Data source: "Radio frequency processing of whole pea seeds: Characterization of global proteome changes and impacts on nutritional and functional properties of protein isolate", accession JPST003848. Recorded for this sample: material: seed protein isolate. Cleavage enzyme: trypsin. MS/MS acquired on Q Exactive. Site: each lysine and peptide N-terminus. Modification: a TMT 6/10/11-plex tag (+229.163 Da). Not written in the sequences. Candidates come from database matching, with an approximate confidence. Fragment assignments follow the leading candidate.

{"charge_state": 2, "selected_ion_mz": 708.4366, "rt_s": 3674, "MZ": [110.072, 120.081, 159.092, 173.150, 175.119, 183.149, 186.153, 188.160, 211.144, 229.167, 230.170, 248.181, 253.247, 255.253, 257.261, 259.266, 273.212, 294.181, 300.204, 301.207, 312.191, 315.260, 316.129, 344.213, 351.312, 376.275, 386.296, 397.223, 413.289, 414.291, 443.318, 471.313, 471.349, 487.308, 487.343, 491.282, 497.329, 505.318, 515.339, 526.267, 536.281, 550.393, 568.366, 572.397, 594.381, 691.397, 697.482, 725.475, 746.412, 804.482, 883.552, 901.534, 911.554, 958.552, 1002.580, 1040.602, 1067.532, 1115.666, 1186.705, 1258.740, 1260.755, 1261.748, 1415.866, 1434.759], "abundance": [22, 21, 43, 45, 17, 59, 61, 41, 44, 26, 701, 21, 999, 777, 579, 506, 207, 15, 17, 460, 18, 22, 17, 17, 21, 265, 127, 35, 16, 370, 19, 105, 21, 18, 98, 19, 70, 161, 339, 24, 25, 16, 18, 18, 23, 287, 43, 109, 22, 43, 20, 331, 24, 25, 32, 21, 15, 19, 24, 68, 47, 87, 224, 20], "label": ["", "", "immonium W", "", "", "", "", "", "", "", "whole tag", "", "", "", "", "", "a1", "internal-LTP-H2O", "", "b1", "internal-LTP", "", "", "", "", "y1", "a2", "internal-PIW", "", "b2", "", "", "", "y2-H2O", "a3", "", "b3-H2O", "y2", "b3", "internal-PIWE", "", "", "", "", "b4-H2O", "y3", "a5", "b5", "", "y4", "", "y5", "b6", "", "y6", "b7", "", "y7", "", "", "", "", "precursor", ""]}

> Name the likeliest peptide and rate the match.
ALTPIWEK
Certainty: confident

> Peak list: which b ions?
b1, b2, b3, b5, b6 and b7.

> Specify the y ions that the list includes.
y1, y2, y3, y4, y5, y6 and y7.

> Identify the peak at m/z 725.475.
The ion at m/z 725.475 is b5, corresponding to the first 5 residues (ALTPI), charge 1+.

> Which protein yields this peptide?
protein disulfide-isomerase (KIW84_020884, A0A9D4Y8K6, Pisum sativum), residues 64 to 71.